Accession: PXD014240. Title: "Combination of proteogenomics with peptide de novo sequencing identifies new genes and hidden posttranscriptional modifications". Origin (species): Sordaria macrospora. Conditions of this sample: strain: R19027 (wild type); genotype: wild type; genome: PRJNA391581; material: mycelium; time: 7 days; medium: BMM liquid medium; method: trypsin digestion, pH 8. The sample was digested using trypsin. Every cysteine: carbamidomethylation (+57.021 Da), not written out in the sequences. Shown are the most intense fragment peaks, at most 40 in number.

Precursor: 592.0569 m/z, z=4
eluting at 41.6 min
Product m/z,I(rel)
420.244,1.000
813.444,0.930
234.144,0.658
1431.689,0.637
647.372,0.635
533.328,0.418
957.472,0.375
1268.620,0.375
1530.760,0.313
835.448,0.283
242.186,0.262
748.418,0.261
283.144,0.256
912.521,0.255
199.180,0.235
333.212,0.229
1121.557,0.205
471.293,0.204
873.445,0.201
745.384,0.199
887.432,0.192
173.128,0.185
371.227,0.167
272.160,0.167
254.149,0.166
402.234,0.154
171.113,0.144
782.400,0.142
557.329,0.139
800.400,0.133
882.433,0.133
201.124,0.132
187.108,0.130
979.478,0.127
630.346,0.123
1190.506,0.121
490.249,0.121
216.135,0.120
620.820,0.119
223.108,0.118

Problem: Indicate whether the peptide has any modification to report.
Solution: No.

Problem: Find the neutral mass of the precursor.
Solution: 2364.198 Da [(m/z − 1.00728) × 4].

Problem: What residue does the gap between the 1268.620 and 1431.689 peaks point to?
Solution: Between the peaks lies a gap of 163.069, matching tyrosine (Y), for which the residue mass is 163.063.

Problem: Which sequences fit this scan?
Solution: LKESVSENPHFYVSTNLSVSK
Estimated confidence: 99%

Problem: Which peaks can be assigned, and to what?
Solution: [(234.144, "y2"), (333.212, "y3"), (420.244, "y4"), (533.328, "y5"), (647.372, "y6"), (748.418, "y7"), (835.448, "y8"), (242.186, "b2"), (371.227, "b3"), (557.329, "b5"), (1121.557, "b10"), (1268.620, "b11"), (1431.689, "b12"), (1530.760, "b13"), (216.135, "y2-H2O"), (402.234, "y4-H2O"), (630.346, "y6-NH3"), (173.128, "int(LS-CO)"), (187.108, "int(SV)"), (201.124, "int(LS)")]

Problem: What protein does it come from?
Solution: Acetyltransferase component of pyruvate dehydrogenase complex (SMACR_09047, A0A8S8ZK53), residues 245 to 265.

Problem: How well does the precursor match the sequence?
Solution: The deviation from the calculated m/z of 592.0563 is +1.0 ppm.

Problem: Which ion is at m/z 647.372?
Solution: m/z 647.372: y6, the last 6 residues (NLSVSK), charge 1+.

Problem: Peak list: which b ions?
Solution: b2, b3, b5, b10, b11, b12 and b13.